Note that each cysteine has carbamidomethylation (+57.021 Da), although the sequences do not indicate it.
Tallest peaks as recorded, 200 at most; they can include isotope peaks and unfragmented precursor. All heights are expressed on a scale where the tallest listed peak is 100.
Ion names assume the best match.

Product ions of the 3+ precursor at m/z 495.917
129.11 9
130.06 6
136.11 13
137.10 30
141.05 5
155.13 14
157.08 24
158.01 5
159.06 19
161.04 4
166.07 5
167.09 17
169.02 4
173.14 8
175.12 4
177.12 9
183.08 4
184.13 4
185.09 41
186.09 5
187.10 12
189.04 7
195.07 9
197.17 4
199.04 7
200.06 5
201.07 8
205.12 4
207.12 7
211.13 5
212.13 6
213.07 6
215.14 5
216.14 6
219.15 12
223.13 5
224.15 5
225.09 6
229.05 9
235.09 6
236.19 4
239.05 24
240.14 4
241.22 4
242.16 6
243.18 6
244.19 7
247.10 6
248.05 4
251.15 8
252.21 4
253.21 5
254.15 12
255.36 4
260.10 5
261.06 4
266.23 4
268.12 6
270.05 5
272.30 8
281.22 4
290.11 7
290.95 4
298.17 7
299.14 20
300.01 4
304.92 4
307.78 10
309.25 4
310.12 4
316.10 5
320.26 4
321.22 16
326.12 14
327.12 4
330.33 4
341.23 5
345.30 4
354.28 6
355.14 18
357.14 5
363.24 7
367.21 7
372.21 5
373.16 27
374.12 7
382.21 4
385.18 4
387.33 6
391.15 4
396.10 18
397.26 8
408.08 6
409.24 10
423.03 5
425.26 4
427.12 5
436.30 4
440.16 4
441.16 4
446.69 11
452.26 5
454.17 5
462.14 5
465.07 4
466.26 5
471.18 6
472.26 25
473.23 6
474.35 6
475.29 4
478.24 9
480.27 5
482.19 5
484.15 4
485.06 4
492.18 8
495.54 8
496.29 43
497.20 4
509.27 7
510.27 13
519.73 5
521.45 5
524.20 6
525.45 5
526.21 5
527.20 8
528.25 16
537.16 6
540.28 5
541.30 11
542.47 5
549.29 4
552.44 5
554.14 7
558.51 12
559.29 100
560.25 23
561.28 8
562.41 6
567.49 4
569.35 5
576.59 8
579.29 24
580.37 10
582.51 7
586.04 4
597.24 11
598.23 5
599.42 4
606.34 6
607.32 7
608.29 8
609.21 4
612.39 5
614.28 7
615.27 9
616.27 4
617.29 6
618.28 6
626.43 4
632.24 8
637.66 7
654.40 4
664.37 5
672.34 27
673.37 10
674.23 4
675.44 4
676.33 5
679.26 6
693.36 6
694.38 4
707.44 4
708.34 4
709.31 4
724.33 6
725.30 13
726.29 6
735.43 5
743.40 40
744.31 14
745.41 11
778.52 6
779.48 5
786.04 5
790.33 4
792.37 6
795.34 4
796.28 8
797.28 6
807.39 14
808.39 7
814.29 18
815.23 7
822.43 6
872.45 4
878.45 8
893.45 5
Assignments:
167.09 y1-H2O
185.09 y1
187.10 y3++
239.05 b2
316.10 y2
326.12 b3
355.14 y3-H2O
373.16 y3
374.12 y3 13C
427.12 b4
472.26 y4
473.23 y4 13C
528.25 b5
541.30 y5-H2O
542.47 y5-H2O 13C
559.29 y5
560.25 y5 13C
597.24 b6-H2O
598.23 b6-H2O 13C
615.27 b6
616.27 b6 13C
672.34 y6
673.37 y6 13C
743.40 y7
744.31 y7 13C
814.29 b8
815.23 b8 13C
Peptide: THSTTSQAISVGMR(+10)
Estimated probability: 99%
PTMs: a heavy SILAC label on R14; Formula: C53[13C]6H102N16[15N]4O22S; Monoisotopic mass: 1484.7281 Da; Explained intensity: 30%; Cleavages seen: 12 of 13; Source protein: Zinc phosphodiesterase ELAC protein 2 (ELAC2, Q9BQ52); Protein's organism: Homo sapiens; Measured neutral mass: 1484.729 Da

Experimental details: The origin of the sample is Homo sapiens. Tandem mass spectra were obtained on Orbitrap Fusion. The fragment scans are low resolution (about ±0.5 m/z).